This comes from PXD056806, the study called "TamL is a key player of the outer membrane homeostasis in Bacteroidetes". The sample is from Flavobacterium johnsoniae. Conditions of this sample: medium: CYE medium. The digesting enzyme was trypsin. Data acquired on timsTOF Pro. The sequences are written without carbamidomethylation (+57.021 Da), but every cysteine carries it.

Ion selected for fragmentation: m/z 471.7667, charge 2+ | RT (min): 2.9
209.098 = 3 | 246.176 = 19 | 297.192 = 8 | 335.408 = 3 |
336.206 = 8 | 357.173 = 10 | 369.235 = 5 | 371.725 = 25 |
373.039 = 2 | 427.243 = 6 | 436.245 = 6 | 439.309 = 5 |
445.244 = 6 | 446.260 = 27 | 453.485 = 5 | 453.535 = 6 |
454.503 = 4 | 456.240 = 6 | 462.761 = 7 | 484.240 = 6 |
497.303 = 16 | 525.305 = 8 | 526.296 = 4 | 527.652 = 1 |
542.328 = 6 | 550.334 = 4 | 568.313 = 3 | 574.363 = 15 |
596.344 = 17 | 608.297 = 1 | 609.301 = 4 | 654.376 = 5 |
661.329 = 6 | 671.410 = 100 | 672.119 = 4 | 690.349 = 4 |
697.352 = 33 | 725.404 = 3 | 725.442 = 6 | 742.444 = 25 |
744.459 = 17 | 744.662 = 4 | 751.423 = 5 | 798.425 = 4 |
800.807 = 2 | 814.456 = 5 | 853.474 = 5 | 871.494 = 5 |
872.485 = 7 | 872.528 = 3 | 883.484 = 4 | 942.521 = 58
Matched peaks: 297.19 = int(APK) | 336.21 = y6++ | 371.73 = y7++ | 427.24 = y8-H2O++ | 436.25 = y8++ | 446.26 = y4 | 462.76 = precursor-H2O++ | 525.31 = int(PKAEV) | 568.31 = b6 | 574.36 = y5 | 654.38 = y6-NH3 | 671.41 = y6 | 697.35 = b7 | 742.44 = y7 | 853.47 = y8-H2O | 871.49 = y8 | 942.52 = precursor
First choice: AEAPKAEVK
Assignment confidence: almost certain, 99%
Chemical formula: C41H71N11O14; Theoretical neutral mass: 941.5182 Da; Bonds covered: 7 of 8; From protein: Dihydrolipoyllysine-residue succinyltransferase component of 2-oxoglutarate dehydrogenase complex (SAMN05444388_101695, A0A1M5H4D8); Position in protein: 102-110; Protein's organism: Flavobacterium johnsoniae; Precursor neutral mass: 941.519 Da; Stretches of unproven order: V8-K9